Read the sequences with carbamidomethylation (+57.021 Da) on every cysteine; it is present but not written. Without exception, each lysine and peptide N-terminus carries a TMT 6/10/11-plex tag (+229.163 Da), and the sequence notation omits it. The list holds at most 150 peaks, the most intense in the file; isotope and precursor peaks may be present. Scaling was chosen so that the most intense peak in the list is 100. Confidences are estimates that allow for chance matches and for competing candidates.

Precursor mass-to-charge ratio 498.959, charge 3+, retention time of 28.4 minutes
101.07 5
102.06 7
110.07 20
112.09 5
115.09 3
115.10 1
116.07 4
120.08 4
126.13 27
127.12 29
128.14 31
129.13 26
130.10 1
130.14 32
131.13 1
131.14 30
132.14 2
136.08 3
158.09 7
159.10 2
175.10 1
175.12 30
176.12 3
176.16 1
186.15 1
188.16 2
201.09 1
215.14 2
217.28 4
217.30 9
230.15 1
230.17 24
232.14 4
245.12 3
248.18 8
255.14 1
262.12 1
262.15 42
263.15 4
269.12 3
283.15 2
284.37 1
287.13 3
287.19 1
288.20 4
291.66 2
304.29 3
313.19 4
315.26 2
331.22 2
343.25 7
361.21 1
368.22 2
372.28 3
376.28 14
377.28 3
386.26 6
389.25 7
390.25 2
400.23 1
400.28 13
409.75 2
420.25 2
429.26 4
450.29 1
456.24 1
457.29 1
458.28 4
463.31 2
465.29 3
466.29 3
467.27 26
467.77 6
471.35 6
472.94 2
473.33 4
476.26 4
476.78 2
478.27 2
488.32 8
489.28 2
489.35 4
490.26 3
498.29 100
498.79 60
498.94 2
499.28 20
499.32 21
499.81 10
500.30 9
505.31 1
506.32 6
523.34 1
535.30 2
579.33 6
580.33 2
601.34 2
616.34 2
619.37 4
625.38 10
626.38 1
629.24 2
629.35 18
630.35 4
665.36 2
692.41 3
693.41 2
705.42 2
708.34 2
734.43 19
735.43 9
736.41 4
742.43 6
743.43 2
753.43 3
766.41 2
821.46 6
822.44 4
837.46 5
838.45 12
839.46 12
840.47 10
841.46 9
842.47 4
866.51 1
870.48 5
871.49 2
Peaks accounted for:
ion	m/z
y1	175.12
y3	389.25
y4	488.32
y5	625.38
y5++	313.19
y6	753.43
y7	866.51
b2	429.26
b4	629.35
b5	742.43
b6	870.48
y1-NH3	158.09
y6-NH3	736.41
y6-H2O++	368.22
y8-H2O++	489.28
b9-H2O++	601.34
imm Q	101.07
imm E	102.06
imm H	110.07
imm R-NH3	112.09
whole tag	230.17
reporter ion	126.13
reporter ion	127.12
reporter ion	128.14
reporter ion	129.13
reporter ion	130.14
reporter ion	131.14
reporter ion M+1	132.14
y1 M+1	176.12
y5 M+1	626.38
b4 M+1	630.35
b5 M+1	743.43
b6 M+1	871.49
Peptide call: AQAEIQHVLTR
Match confidence: high
Other possibilities: none close
Mods: only the fixed ones | Molecular formula: C62[13C]4H112N19[15N]O19 | Share of listed intensity explained: 37% | Backbone bonds with an ion: 7 of 10 | Neutral mass: 1493.855 Da

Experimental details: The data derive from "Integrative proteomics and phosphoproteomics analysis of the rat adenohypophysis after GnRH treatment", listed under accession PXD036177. Sample organism: Rattus norvegicus. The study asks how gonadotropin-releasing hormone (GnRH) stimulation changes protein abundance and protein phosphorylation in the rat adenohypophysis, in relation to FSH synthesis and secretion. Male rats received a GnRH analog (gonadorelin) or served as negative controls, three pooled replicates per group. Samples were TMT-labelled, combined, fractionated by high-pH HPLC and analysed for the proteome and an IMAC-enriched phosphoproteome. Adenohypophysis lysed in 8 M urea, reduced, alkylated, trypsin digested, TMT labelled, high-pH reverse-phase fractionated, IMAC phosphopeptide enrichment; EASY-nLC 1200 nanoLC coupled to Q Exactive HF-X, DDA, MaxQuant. Sample conditions: material: adenohypophysis; multiplexed conditions: negative control and GnRH (gonadorelin) treated. The peptides come from proteins digested with trypsin. MS2 fragmentation method: HCD.